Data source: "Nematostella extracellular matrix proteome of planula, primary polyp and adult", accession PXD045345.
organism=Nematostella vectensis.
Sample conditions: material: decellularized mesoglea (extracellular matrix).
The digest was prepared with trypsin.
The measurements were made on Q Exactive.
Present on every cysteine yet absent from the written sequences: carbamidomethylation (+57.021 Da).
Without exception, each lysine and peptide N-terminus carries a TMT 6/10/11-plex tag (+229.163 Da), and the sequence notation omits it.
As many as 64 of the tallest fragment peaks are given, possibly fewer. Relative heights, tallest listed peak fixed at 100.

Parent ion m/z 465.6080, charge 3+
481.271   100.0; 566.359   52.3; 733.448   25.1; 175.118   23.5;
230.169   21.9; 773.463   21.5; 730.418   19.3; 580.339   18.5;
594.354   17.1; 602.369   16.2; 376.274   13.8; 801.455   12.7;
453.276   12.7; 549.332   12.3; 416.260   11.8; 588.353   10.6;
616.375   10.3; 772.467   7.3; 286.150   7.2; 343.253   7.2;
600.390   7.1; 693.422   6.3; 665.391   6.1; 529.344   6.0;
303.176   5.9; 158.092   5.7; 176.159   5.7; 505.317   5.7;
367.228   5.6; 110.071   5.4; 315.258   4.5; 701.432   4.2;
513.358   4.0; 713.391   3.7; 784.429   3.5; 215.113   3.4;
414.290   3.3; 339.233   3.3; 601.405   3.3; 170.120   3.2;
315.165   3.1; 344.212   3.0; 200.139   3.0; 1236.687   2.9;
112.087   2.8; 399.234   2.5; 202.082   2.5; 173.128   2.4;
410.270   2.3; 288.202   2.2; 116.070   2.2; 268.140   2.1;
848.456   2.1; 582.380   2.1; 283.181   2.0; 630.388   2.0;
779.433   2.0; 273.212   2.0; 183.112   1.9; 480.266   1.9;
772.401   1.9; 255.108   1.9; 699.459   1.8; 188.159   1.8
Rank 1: HNIANSLIQR (prob. 99%)
Mods: only the fixed ones
Chemical formula: C57[13C]4H104N19[15N]O17
Theoretical neutral mass: 1393.7993 Da
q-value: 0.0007
Neutral mass: 1393.802 Da
Residues the ladder does not order: none
Assigned peaks: 110.07 -> Imm-H | 112.09 -> Imm-R-NH3 | 158.09 -> y1-NH3 | 175.12 -> y1 | 202.08 -> int(NS) | 230.17 -> intact tag | 286.15 -> y2-NH3 | 303.18 -> y2 | 315.17 -> int(NSL) | 339.23 -> a1 | 367.23 -> b1 | 399.23 -> y3-NH3 | 416.26 -> y3 | 453.28 -> a2 | 481.27 -> b2 | 529.34 -> y4 | 566.36 -> a3 | 594.35 -> b3 | 616.38 -> y5 | 665.39 -> b4 | 713.39 -> y6-NH3 | 730.42 -> y6 | 779.43 -> b5 | 784.43 -> y7-NH3 | 801.46 -> y7 | 848.46 -> b6-H2O